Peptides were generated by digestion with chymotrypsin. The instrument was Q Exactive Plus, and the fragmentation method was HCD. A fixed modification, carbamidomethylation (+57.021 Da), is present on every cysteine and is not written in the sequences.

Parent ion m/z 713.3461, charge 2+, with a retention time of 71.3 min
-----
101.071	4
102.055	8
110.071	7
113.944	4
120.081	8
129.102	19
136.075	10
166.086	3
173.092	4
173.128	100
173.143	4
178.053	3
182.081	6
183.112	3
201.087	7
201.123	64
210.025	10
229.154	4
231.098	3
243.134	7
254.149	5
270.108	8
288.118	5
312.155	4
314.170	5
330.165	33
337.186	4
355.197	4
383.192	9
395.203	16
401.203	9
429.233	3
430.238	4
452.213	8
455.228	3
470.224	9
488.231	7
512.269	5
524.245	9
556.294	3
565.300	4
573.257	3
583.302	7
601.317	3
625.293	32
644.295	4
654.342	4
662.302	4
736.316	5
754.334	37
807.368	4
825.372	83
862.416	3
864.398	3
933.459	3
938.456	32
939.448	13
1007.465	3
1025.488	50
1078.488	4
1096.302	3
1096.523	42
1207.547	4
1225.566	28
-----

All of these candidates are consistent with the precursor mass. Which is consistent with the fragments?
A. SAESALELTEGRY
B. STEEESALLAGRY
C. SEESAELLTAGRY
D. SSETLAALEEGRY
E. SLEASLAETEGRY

E fits best. Tally of matched b and y ions: 5 for A, 2 for B, 2 for C, 3 for D and 15 for E.

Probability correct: 99%
Matched peaks:
173.128: a2
825.372: y7
201.123: b2
1025.488: y9
1096.523: y10
754.334: y6
330.165: b3
625.293: y5
938.456: y8
1225.566: y11
395.203: y3
136.075: Y immonium
470.224: b5-H2O
383.192: b4-H2O
524.245: y4
401.203: b4
102.055: E immonium
270.108: int EAS-H2O
583.302: b6-H2O
488.231: b5
201.087: int EA
243.134: int LE
182.081: y1
314.170: int LEA
288.118: int EAS
1207.547: y11-H2O
312.155: b3-H2O
173.092: int EA-CO
654.342: b7-H2O
807.368: y7-H2O
601.317: b6
183.112: b2-H2O
231.098: int ET